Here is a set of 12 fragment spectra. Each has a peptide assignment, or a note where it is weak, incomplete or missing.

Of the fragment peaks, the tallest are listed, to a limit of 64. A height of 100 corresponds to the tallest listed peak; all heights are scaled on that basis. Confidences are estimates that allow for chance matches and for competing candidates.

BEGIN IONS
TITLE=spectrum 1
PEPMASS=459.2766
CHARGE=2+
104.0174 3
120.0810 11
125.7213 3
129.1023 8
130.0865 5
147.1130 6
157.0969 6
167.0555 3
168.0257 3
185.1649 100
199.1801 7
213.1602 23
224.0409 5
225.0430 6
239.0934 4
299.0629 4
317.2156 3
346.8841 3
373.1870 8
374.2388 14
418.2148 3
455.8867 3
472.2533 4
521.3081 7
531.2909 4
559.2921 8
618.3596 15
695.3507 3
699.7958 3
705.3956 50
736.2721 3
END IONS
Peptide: LVSPFGAVK
Certainty: 99%
Intensity explained: 78%
Species: Bacillus subtilis
Annotated peaks: y1 = 147.11, y3 = 317.22, y4 = 374.24, y5 = 521.31, y6 = 618.36, y7 = 705.40, b2 = 213.16, y1-H2O = 129.10, y1-NH3 = 130.09, a2 = 185.16, internal PFGA = 373.19, internal PFGAV = 472.25, imm F = 120.08

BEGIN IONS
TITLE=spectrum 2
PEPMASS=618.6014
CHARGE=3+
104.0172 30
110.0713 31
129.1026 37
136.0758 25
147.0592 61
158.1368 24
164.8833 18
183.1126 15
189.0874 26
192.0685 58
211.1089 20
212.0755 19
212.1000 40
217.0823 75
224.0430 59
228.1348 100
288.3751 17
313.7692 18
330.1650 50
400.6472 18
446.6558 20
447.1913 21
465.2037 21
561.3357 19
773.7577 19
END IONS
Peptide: LNVPGMTEC[+71.0371]PSC[+71.0371]GEM[+15.9949]K
Certainty: 30%
Other contenders: LNVPGM[+15.9949]TEC[+71.0371]PSC[+71.0371]GEMK - 25%
Annotated peaks, assuming the first: y3++ = 212.10, b2 = 228.13, y1-H2O = 129.10, b2-NH3 = 211.11

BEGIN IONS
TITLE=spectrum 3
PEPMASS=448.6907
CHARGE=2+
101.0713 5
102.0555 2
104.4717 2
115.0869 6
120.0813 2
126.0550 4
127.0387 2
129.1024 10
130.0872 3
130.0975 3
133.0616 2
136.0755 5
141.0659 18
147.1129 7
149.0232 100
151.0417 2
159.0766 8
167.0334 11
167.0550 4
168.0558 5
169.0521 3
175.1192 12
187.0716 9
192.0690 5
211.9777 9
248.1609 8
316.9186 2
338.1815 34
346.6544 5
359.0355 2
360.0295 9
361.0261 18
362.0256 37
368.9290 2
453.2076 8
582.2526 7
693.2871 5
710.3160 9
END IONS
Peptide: ADQEDYR
Certainty: 99%
Intensity explained: 28%
Species: Bacillus subtilis
Annotated peaks: y1 = 175.12, y2 = 338.18, y3 = 453.21, y4 = 582.25, y5 = 710.32, b2 = 187.07, y5-NH3 = 693.29, y5-H2O++ = 346.65, a2 = 159.08, imm Q = 101.07, imm E = 102.06, imm Y = 136.08

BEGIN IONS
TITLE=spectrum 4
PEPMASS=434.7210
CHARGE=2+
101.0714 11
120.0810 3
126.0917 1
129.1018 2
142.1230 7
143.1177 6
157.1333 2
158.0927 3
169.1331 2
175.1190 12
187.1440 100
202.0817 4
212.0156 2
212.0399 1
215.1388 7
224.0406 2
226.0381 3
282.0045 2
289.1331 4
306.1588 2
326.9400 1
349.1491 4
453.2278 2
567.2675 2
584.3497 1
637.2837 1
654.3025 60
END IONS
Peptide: TISNFMR
Certainty: 99%
Intensity explained: 82%
Species: Bacillus subtilis
Annotated peaks: y1 = 175.12, y2 = 306.16, y3 = 453.23, y4 = 567.27, y5 = 654.30, b2 = 215.14, y1-NH3 = 158.09, y2-NH3 = 289.13, a2 = 187.14, internal SN = 202.08, internal SNF = 349.15, imm F = 120.08

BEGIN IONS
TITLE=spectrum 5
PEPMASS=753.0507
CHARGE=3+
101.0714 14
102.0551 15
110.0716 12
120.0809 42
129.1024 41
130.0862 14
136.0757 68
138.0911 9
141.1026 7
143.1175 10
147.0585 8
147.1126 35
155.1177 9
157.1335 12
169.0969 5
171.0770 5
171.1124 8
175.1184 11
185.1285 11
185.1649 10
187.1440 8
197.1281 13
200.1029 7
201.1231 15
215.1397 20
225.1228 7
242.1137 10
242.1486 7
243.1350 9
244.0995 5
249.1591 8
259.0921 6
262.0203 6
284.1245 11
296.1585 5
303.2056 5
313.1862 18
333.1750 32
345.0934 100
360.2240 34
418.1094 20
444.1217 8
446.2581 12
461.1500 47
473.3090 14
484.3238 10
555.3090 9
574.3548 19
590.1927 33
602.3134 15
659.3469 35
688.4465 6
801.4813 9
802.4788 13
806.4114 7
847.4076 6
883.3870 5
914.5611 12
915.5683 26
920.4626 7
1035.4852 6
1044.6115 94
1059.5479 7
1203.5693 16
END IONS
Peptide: ALQIELGISEPADNFGPTTQR
Certainty: 90%
Intensity explained: 19%
Species: Bacillus subtilis
Annotated peaks: y1 = 175.12, y6 = 659.35, y7 = 806.41, y8 = 920.46, y9 = 1035.49, y11 = 1203.57, b2 = 185.13, b3 = 313.19, b5 = 555.31, b3-NH3 = 296.16, a2 = 157.13, imm Q = 101.07, imm E = 102.06, imm F = 120.08

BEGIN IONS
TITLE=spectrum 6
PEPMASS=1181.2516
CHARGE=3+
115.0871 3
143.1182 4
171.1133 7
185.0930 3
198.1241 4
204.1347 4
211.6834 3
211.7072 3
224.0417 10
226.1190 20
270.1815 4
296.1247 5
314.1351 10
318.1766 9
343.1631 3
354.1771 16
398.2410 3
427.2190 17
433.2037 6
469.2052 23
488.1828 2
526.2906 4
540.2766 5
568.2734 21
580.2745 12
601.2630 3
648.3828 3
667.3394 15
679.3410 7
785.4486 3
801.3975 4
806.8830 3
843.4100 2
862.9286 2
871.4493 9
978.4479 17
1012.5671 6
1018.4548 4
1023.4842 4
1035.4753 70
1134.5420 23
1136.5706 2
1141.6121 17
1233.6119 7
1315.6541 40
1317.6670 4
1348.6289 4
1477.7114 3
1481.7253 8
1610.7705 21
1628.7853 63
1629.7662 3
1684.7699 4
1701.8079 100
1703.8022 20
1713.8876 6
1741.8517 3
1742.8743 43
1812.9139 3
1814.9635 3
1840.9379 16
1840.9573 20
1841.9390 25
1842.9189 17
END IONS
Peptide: AVVQIHHGGIEC[+71.0371]PSELVPQQDVVGPSDVFDNGK
Certainty: 90%
Species: Bacillus subtilis
Annotated peaks: y2 = 204.13, y3 = 318.18, y4 = 433.20, y5 = 580.27, y6 = 679.34, y9 = 978.45, y10 = 1035.48, y11 = 1134.54, y12 = 1233.61, y13 = 1348.63, y16 = 1701.81, b2 = 171.11, b3 = 270.18, b4 = 398.24, b6 = 648.38, b7 = 785.45, b10 = 1012.57, b11 = 1141.61, b12 = 1315.65, b15 = 1628.79, b16 = 1741.85, b16++ = 871.45, b17 = 1840.94, b28++ = 1481.73, y10-NH3 = 1018.45, y16-NH3 = 1684.77, b15-H2O = 1610.77, b16-NH3++ = 862.93, a2 = 143.12, internal PS = 185.09, internal PQ-CO = 198.12, internal PQ = 226.12, internal PSE-H2O = 296.12, internal PSE = 314.14, internal QDV = 343.16, internal PQQ = 354.18, internal PSEL = 427.22, internal PQQD = 469.21, internal EC[+71.0371]PS = 488.18, internal PSELV = 526.29, internal PQQDV = 568.27, internal PQQDVV = 667.34, b17 13C = 1841.94

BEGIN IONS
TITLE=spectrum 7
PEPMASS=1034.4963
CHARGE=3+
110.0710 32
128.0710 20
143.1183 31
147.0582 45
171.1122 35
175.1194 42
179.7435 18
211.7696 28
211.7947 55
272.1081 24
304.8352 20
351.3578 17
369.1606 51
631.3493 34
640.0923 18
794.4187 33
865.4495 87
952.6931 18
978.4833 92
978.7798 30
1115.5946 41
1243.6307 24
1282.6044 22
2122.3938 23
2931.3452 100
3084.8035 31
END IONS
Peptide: VAPPC[+71.0371]PVYEQC[+71.0371]GGC[+71.0371]QLQHLAYSQQLR
Certainty: 90%
Species: Bacillus subtilis
Annotated peaks: y1 = 175.12, y5 = 631.35, y6 = 794.42, y7 = 865.45, y9 = 1115.59, y10 = 1243.63, y24 = 2931.35, b2 = 171.11, a2 = 143.12, internal PPC[+71.0371] = 369.16, imm H = 110.07

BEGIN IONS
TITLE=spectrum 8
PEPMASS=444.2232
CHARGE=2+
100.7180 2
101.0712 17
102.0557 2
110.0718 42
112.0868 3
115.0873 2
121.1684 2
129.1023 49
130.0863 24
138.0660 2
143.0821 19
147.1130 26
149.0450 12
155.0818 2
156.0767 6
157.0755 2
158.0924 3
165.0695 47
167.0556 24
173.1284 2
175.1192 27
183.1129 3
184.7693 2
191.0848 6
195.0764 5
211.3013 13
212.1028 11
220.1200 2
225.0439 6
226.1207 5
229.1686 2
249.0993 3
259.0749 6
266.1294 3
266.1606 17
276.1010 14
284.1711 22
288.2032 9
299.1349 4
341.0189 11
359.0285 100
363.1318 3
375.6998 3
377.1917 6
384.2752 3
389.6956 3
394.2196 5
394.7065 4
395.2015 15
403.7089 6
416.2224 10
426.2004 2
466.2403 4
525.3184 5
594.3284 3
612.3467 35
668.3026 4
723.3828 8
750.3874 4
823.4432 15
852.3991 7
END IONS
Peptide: M(ox)QSLQHK
Certainty: 98%
Intensity explained: 44%
Species: Bacillus subtilis
Annotated peaks: y1 = 147.11, y2 = 284.17, y4 = 525.32, y5 = 612.35, b2 = 276.10, b3 = 363.13, y1-H2O = 129.10, y1-NH3 = 130.09, y2-H2O = 266.16, y3-H2O = 394.22, y3-NH3 = 395.20, y5-H2O = 594.33, y6-NH3 = 723.38, b2-CH4SO = 212.10, b2-NH3 = 259.07, b3-CH4SO = 299.13, internal SLQH = 466.24, imm Q = 101.07, imm H = 110.07

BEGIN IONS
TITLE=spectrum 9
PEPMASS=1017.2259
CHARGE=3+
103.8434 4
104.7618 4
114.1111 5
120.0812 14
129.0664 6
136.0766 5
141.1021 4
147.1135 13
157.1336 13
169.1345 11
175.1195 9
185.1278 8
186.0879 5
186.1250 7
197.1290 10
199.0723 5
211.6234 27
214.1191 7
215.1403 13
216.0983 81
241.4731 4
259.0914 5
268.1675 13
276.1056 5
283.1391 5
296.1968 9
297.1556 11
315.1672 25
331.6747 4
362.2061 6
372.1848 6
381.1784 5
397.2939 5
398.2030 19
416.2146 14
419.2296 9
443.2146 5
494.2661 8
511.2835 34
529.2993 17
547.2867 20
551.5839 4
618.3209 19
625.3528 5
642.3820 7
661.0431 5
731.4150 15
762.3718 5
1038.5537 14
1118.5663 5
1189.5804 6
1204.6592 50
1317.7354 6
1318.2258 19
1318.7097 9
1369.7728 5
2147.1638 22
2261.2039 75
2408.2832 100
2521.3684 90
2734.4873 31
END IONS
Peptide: TNVTLIFNANQALLAARAGATYVSPFLGR
Certainty: 90%
Intensity explained: 72%
Species: Bacillus subtilis
Annotated peaks: y1 = 175.12, y21 = 2147.16, y22 = 2261.20, y23 = 2408.28, y23++ = 1204.66, y24 = 2521.37, y25++ = 1317.74, b2 = 216.10, b3 = 315.17, b4 = 416.21, b5 = 529.30, b6 = 642.38, y10-NH3++ = 547.29, b2-NH3 = 199.07, b3-H2O = 297.16, b4-H2O = 398.20, b5-H2O = 511.28, b6-NH3 = 625.35, internal AG = 129.07, internal AL-CO = 157.13, internal AL = 185.13, internal NA = 186.09, internal NV-CO = 186.13, internal TL-H2O = 197.13, internal NV = 214.12, internal TL = 215.14, imm F = 120.08, imm Y = 136.08, y25++ 13C = 1318.23

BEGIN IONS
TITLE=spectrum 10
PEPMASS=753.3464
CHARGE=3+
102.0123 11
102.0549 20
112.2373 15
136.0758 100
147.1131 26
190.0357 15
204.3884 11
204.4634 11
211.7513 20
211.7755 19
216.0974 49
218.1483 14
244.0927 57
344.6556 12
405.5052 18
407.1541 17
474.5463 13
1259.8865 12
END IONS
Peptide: NEYYDVTFEDLTHEGAGVAK
Certainty: 60%
Annotated peaks: y1 = 147.11, y2 = 218.15, b2 = 244.09, b3 = 407.15, a2 = 216.10, imm E = 102.05, imm Y = 136.08

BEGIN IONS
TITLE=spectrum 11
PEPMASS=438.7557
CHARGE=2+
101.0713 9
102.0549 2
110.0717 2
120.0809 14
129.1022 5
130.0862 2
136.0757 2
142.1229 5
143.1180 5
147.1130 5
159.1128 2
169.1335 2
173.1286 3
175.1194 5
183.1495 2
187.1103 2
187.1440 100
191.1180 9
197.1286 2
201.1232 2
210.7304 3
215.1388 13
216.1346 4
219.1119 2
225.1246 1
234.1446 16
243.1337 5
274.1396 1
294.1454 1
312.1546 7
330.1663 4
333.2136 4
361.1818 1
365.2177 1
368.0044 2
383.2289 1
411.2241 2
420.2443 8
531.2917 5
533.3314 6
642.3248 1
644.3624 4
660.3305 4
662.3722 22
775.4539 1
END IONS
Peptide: TIELSVSK
Certainty: 99%
Intensity explained: 73%
Species: Bacillus subtilis
Annotated peaks: y1 = 147.11, y2 = 234.14, y3 = 333.21, y4 = 420.24, y5 = 533.33, y6 = 662.37, y7 = 775.45, b2 = 215.14, y1-H2O = 129.10, y1-NH3 = 130.09, y2-H2O = 216.13, y6-H2O = 644.36, b2-H2O = 197.13, a2 = 187.14, internal LS-CO = 173.13, internal LS = 201.12, internal IE-H2O = 225.12, internal IE = 243.13, internal SVS = 274.14, internal ELS-H2O = 312.15, internal ELS = 330.17, imm E = 102.05

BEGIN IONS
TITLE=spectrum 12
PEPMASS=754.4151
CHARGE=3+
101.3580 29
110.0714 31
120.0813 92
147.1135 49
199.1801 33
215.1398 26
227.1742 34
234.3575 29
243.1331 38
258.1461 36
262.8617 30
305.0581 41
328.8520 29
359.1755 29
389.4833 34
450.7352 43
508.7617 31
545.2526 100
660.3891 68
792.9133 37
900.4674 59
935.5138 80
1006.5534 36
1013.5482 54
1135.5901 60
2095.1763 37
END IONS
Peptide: NHVGHIIELIEAFQSALIEK
Certainty: 90%
Intensity explained: 75%
Species: Bacillus subtilis
Annotated peaks: y1 = 147.11, y6 = 660.39, y8 = 935.51, y9 = 1006.55, y10 = 1135.59, b5 = 545.25, b8 = 900.47, b8++ = 450.74, b9 = 1013.55, y2-H2O = 258.15, b14-NH3++ = 792.91, internal II-CO = 199.18, internal IE-CO = 215.14, internal II = 227.17, internal IE = 243.13, imm H = 110.07, imm F = 120.08

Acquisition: Taxonomy: Bacillus subtilis subsp. subtilis str. 168. Digestion enzyme: trypsin. Data acquired on Q Exactive.